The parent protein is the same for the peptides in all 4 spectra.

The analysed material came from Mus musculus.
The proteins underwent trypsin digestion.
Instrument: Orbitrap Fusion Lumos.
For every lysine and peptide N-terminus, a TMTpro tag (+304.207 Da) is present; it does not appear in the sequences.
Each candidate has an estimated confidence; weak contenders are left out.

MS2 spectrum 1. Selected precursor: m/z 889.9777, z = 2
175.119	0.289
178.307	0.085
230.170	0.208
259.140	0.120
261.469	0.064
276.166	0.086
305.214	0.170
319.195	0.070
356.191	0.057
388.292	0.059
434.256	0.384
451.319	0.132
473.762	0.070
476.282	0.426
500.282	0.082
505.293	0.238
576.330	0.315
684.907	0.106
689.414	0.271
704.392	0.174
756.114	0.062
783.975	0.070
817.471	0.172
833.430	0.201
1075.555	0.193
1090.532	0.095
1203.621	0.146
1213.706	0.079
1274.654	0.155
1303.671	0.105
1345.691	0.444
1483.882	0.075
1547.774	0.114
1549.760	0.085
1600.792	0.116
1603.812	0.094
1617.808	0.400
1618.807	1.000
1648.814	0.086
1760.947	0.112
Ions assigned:
- y1+ +R, 175.119
- y2+ +T, 276.166
- y4+ +SL, 476.282
- y6+ +VE, 704.392
- y7+ +E, 833.430
- y9+ +QE, 1090.532
- y10+ +L, 1203.621
- y11+ +A, 1274.654
- y12+ +A, 1345.691
- b1+ +E, 434.256
- b2+ +A, 505.293
- b3+ +A, 576.330
- b4+ +L, 689.414
- b5+ +Q, 817.471
- b7+ +EE, 1075.555
- b9+ +VE, 1303.671
- y2-NH3+, 259.140
- whole tag, 305.214
Putative peptide: EAALQEEVESLTR
Reliability: 99%
Runners-up: none found

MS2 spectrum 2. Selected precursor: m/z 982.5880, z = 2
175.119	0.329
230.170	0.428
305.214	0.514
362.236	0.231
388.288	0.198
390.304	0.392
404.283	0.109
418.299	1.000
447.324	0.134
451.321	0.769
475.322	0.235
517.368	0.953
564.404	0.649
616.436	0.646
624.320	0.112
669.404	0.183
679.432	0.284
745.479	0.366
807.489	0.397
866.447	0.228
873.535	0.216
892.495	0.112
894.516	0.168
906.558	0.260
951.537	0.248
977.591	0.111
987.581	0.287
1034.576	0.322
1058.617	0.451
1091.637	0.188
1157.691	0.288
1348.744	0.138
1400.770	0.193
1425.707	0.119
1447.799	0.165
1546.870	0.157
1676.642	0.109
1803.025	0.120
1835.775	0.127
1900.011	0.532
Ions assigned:
- y1+ +K, 451.321
- y2+ +L, 564.404
- y3+ +D, 679.432
- y4+ +Q, 807.489
- y5+ +V, 906.558
- y6+ +A, 977.591
- y7+ +N, 1091.637
- y9+ +EQ, 1348.744
- y10+ +V, 1447.799
- y11+ +V, 1546.870
- b1+ +L, 418.299
- b2+ +V, 517.368
- b3+ +V, 616.436
- b4+ +E, 745.479
- b5+ +Q, 873.535
- b6+ +N, 987.581
- b7+ +A, 1058.617
- b8+ +V, 1157.691
- b10+ +QD, 1400.770
- a1+, 390.304
- whole tag, 305.214
Putative peptide: LVVEQNAVQDLK
Reliability: 99%
Runners-up: none found

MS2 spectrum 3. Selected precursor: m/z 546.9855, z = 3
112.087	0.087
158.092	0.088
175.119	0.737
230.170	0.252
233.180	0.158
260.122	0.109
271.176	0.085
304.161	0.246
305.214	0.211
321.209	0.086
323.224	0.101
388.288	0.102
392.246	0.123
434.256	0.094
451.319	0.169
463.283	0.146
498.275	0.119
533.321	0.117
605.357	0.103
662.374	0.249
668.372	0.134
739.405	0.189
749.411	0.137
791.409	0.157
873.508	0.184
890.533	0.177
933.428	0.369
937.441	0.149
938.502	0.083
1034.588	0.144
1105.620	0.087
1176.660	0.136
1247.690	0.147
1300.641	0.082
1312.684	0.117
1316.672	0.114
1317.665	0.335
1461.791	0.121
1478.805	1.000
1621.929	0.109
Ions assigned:
- y1+ +R, 175.119
- y2+ +E, 304.161
- y5+ +PGK, 890.533
- y7+ +GS, 1034.588
- y8+ +A, 1105.620
- y9+ +A, 1176.660
- y10+ +A, 1247.690
- b1+ +S, 392.246
- b2+ +A, 463.283
- b4+ +AA, 605.357
- b5+ +G, 662.374
- b6+ +S, 749.411
- y1-NH3+, 158.092
- y5-NH3+, 873.508
- R-NH3 immonium, 112.087
- whole tag, 305.214
Putative peptide: SAAAGSPGKER
Reliability: 99%
Runners-up: none found

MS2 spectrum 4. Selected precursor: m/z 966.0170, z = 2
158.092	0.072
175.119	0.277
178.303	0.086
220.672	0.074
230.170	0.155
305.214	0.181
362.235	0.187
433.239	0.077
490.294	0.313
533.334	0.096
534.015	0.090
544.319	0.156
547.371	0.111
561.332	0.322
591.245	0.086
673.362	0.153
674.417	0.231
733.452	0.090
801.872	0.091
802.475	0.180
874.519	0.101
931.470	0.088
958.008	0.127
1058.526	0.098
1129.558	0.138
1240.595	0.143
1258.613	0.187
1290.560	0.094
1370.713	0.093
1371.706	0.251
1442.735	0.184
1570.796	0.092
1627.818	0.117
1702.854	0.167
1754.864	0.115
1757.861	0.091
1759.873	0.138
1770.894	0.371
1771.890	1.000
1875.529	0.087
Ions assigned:
- y1+ +R, 175.119
- y4+ +QQL, 544.319
- y5+ +E, 673.362
- y8+ +QQE, 1058.526
- y9+ +A, 1129.558
- y11+ +LQ, 1370.713
- b1+ +G, 362.235
- b2+ +Q, 490.294
- b3+ +A, 561.332
- b4+ +L, 674.417
- b5+ +Q, 802.475
- y1-NH3+, 158.092
- y10-NH3+, 1240.595
- a3+, 533.334
- whole tag, 305.214
Putative peptide: GQALQAQQEEQQLR
Reliability: 99%
Runners-up: none found

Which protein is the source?
Pericentrin (Pcnt, P48725).